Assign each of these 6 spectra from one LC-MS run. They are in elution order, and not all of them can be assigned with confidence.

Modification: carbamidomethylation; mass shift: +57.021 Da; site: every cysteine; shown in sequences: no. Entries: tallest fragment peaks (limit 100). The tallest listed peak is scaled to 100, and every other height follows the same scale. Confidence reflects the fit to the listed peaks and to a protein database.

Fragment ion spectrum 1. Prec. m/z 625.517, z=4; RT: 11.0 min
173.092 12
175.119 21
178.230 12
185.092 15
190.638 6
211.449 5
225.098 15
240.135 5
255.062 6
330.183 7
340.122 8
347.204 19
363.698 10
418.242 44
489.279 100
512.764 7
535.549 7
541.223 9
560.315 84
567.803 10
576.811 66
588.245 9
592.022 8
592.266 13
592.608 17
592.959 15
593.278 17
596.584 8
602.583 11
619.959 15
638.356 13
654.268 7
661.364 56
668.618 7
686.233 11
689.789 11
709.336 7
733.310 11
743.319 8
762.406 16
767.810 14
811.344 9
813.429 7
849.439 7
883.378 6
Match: HSDSGSDS[+79.9663]KHDATASSSTTAAATAR
Estimated confidence: weak
Alternatives: HSDSGSDSKHDAT[+79.9663]ASSSTTAAATAR (very weak); HSDS[+79.9663]GSDSKHDATASSSTTAAATAR (very weak); HSDSGS[+79.9663]DSKHDATASSSTTAAATAR (very weak)
Source protein: Protein bassoon (Bsn, O88737) | Species: Mus musculus
Peak annotations (best match): y1 (175.119), y3 (347.204), y4 (418.242), y5 (489.279), y6 (560.315), y7 (661.364), y8 (762.406), y9 (849.439), b2 (225.098), b3 (340.122), b7 (686.233), y3-NH3 (330.183), b13-H3PO4^2 (654.268), b14-H3PO4^2 (689.789), b15-H3PO4^2 (733.310), AT internal (173.092)

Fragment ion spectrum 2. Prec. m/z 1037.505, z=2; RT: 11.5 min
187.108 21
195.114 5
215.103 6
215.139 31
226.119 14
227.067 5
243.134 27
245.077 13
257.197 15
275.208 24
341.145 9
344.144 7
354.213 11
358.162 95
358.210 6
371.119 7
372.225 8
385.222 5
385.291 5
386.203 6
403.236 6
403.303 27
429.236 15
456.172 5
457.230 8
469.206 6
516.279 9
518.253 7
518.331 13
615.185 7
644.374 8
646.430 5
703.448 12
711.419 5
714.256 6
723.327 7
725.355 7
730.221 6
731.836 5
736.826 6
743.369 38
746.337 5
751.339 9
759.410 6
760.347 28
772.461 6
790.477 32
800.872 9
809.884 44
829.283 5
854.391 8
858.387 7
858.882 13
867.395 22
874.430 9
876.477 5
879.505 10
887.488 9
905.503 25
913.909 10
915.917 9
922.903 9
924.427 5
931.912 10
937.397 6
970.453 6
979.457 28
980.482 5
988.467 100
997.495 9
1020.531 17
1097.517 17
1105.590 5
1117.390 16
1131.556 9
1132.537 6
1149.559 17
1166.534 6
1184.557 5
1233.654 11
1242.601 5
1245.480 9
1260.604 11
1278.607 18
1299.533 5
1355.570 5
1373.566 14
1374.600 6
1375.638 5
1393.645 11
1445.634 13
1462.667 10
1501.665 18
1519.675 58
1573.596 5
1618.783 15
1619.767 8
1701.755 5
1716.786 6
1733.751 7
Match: KTQPQKVS[+79.9663]PEQPQDQQK
Estimated confidence: strong
Alternatives: none in contention
PTMs: phosphorylation on S8 | Source protein: Protein piccolo (Pclo, Q9QYX7) | Species: Mus musculus | Stretches of unproven order: K1-Q3, V7-S8, P9-Q11, P12-Q13, Q15-K17
Peak annotations: y3 (403.236), y4 (518.253), y6 (743.369), y9 (1097.517), y12^2 (746.337), y13 (1619.767), y14 (1716.786), b3 (358.210), b6 (711.419), y3-H2O (385.222), y3-NH3 (386.203), y6-H2O (725.355), y7-NH3 (854.391), y10-H3PO4 (1166.534), y15-H2O^2 (913.909), b8-H3PO4 (879.505), b10-H3PO4 (1105.590), b11-H3PO4 (1233.654)

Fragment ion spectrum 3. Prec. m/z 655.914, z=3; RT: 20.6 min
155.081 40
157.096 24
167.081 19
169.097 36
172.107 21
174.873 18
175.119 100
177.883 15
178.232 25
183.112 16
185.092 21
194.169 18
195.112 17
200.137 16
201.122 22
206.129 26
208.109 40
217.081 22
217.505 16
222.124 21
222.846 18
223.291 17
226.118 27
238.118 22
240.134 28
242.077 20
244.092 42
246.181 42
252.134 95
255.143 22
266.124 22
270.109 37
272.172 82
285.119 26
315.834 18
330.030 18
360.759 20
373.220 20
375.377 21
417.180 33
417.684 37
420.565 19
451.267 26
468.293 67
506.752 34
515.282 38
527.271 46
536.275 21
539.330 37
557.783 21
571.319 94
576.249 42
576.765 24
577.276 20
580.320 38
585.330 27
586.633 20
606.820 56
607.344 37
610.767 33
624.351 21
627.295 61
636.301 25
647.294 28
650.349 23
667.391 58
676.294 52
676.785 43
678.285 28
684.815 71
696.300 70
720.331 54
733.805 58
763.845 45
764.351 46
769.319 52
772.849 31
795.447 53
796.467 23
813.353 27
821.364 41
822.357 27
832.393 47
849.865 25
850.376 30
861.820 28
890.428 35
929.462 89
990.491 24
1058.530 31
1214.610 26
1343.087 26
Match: AGDSADMS[+79.9663]PCRS[+79.9663]PTTPR
Estimated confidence: very strong
Alternatives: none in contention
PTMs: phosphorylation on S8 and phosphorylation on S12 | Source protein: Ras-specific guanine nucleotide-releasing factor 2 (Rasgrf2, P70392) | Species: Mus musculus | Stretches of unproven order: A1-D3, S4-S8, P9-S12, P13-T14
Peak annotations: y1 (175.119), y2 (272.172), y3 (373.220), y5 (571.319), y9^2 (576.249), y14^2 (861.820), b3 (244.092), y2-NH3 (255.143), y9-H3PO4^2 (527.271), y10-H3PO4^2 (610.767), y11-H3PO4^2 (676.294), y12-H3PO4^2 (733.805), y13-H3PO4^2 (769.319)

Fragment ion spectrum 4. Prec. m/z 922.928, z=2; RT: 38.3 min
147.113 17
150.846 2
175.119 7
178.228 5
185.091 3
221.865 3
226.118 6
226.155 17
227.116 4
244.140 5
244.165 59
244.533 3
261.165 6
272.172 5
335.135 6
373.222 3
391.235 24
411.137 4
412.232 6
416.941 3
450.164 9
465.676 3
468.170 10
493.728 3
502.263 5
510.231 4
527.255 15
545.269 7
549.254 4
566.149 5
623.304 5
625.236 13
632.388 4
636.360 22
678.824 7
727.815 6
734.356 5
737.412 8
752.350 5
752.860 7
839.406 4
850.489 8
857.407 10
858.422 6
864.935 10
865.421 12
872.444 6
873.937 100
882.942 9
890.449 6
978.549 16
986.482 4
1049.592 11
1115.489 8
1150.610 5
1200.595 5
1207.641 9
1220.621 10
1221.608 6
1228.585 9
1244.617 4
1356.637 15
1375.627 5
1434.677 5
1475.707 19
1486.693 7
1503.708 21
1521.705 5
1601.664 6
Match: SRS[+79.9663]VDKSDEELQFPK
Estimated confidence: moderate
Alternatives: S[+79.9663]RSVDKSDEELQFPK (very weak)
Source protein: Protein spire homolog 1 (Spire1, Q52KF3) | Species: Mus musculus
Peak annotations (best match): y1 (147.113), y2 (244.165), y3 (391.235), y5 (632.388), y7 (890.449), y10 (1220.621), b2 (244.140), b3 (411.137), b5 (625.236), b12^2 (727.815), b13 (1601.664), y2-H2O (226.155), y3-H2O (373.222), y4-NH3 (502.263), y7-H2O (872.444), b2-NH3 (227.116), b4-H3PO4 (412.232), b5-H3PO4 (527.255), b8-H3PO4 (857.407), b9-H3PO4^2 (493.728), b10-H3PO4 (1115.489), b11-H3PO4 (1228.585), b12-H3PO4 (1356.637), b12-H3PO4^2 (678.824), b13-H3PO4 (1503.708), b13-H3PO4^2 (752.350), precursor-H3PO4^2 (873.937)

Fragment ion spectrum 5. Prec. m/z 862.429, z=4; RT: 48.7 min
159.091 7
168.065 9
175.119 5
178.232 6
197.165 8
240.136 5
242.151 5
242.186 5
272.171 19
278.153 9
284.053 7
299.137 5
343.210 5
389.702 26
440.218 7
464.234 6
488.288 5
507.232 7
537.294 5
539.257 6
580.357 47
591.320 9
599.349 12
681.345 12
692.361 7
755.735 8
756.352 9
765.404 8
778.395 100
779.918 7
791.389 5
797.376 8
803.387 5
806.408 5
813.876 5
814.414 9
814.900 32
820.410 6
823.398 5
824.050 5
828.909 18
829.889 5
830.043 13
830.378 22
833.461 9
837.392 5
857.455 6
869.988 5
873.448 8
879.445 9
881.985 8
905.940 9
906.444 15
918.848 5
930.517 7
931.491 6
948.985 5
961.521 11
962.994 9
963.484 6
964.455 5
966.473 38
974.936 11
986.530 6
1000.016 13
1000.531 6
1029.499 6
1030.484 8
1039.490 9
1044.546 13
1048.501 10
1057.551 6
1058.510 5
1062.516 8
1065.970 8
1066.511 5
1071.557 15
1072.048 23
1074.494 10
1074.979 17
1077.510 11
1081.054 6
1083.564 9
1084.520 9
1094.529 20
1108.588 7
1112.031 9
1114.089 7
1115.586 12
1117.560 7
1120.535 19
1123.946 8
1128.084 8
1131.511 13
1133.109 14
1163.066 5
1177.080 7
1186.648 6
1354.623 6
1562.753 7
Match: LLRQS[+79.9663]PPLAGREEEPGLGDSGIQSTPGSGHAPR
Estimated confidence: strong
Alternatives: none in contention
PTMs: phosphorylation on S5 | Source protein: Palmitoyltransferase ZDHHC5 (Zdhhc5, Q8VDZ4) | Species: Mus musculus | Stretches of unproven order: L1-E14, P15-G16, L17-D19, S20-G21, G27-S28, G29-H30
Peak annotations: y1 (175.119), y2 (272.171), y3 (343.210), y5 (537.294), y7 (681.345), y8 (778.395), y8^2 (389.702), y9 (879.445), y9^2 (440.218), y10 (966.473), y11 (1094.529), b14^2 (828.909), b16^2 (905.940), b19^2 (1048.501), b21^2 (1120.535), b22^2 (1177.080), y11-NH3 (1077.510), y11-NH3^2 (539.257), b5-H3PO4 (580.357), b14-H3PO4^2 (779.918), b14-NH3^2 (820.410), b19-H2O^2 (1039.490), b21-H3PO4^2 (1071.557), b21-NH3^2 (1112.031), b22-H3PO4^2 (1128.084), IQ internal (242.151), PGSG internal (299.137), PGSGHA internal (507.232), b16^2 M+1 (906.444)

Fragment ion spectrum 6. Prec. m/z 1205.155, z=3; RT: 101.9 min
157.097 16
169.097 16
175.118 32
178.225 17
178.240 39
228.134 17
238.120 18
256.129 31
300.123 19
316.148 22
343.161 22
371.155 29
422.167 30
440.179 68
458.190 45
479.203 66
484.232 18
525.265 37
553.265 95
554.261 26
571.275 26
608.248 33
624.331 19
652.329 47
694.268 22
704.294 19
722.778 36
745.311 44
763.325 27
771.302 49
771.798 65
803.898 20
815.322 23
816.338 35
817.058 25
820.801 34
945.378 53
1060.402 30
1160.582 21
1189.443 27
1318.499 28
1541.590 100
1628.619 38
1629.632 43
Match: SSVSDLVNS[+79.9663]LTSEMLMLSPGS[+79.9663]EEDEAHEGCSR
Estimated confidence: very weak
Alternatives: SSVS[+79.9663]DLVNSLTSEMLMLSPGS[+79.9663]EEDEAHEGCSR (very weak); SS[+79.9663]VSDLVNSLTSEMLMLSPGS[+79.9663]EEDEAHEGCSR (very weak); SSVSDLVNSLTS[+79.9663]EMLMLSPGS[+79.9663]EEDEAHEGCSR (very weak)
Peak annotations (best match): y1 (175.118), y4 (479.203), y5 (608.248), y6 (745.311), y7 (816.338), y8 (945.378), y9 (1060.402), y10 (1189.443), y11 (1318.499), y12-H3PO4^2 (694.268), y13-H3PO4^2 (722.778), y14-H3PO4 (1541.590), y14-H3PO4^2 (771.302), y15-H3PO4 (1628.619), b3-H2O (256.129), b4-H2O (343.161), b5-H2O (458.190), b6-H2O (571.275), SDL internal (316.148), y14-H3PO4^2 M+1 (771.798), y15-H3PO4 M+1 (1629.632)

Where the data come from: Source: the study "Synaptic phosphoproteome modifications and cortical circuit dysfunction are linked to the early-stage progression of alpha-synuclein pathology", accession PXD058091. Organism(s): Mus musculus. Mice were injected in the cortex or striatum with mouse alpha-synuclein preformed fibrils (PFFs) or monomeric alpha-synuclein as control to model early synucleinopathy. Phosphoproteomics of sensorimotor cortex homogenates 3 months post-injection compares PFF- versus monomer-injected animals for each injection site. The sample: strain: C57; material: sensorimotor cortex homogenate; treatment: monomeric alpha-synuclein (control); time: 3 months post-injection; extract: phosphopeptide enrichment (PolyMAC). The proteins were cleaved with trypsin. Instrument and fragmentation method: Orbitrap Fusion Lumos, HCD.